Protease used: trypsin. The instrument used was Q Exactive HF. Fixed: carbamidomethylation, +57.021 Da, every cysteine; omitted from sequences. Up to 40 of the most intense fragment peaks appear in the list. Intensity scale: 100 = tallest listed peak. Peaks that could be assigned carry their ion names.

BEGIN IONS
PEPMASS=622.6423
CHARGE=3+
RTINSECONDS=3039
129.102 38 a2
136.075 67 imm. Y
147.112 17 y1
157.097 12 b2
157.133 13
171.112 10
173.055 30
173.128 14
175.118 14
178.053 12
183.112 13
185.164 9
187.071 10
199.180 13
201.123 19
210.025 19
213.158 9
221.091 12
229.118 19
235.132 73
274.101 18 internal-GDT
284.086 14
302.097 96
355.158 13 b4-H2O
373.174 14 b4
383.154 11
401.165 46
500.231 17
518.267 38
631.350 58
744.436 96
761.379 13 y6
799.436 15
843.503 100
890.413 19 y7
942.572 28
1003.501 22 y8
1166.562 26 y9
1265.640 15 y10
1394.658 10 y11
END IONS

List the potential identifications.
VGDTVEVYIENQEDKK
ID confidence: 0.99
Other possibilities: n/a

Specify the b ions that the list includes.
b2 and b4.

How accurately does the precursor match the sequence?
Against the calculated m/z of 622.6424, the error is -0.2 ppm.